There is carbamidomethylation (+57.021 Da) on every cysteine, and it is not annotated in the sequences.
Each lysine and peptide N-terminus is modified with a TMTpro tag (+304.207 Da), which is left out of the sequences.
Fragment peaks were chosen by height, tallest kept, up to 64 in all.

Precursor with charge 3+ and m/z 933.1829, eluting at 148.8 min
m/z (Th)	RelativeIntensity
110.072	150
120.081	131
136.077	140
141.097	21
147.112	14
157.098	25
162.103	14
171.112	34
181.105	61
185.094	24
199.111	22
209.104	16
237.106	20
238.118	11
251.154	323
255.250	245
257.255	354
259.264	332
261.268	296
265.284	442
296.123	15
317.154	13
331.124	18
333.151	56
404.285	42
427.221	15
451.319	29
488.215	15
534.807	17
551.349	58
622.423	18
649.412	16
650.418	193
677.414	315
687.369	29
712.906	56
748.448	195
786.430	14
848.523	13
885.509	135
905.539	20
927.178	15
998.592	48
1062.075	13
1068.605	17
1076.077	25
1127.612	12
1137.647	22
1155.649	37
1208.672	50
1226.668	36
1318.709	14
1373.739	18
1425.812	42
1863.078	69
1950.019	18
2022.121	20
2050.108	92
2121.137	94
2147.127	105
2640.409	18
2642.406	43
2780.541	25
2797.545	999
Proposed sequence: VFVPTGYSAFPSEILHAPEK (0.99)
Calculated monoisotopic mass: 2796.5347 Da
Mass error: -2.8 ppm
Backbone bonds with an ion: 14 of 19
Residues the ladder does not order: P4-T5, P11-I14, P18-E19
Annotated peaks:
ion	m/z
y1 +K	451.319
y3 +PE	677.414
y4 +A	748.448
y5 +H	885.509
y6 +L	998.592
y10++	712.906
y11++ +F	786.430
y15	1950.019
b1 +V	404.285
b2 +F	551.349
b3 +V	650.418
b5 +PT	848.523
b6 +G	905.539
b7 +Y	1068.605
b8 +S	1155.649
b9 +A	1226.668
b10 +F	1373.739
b16	2050.108
b17 +A	2121.137
b9-H2O	1208.672
a3	622.423
p-H2O+++	927.178
p	2797.545
int(PSEI)	427.221
imm H	110.072
imm F	120.081
imm Y	136.077

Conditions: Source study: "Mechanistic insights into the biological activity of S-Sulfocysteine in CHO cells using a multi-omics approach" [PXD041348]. organism=Cricetulus griseus. The sample: run type: fraction series; strain: CHO-K1 GS; material: cells; extract: tryptic peptides, high pH reversed-phase fraction; fraction: fraction 4. Peptides were produced with trypsin as the protease. Instrument = timsTOF Pro.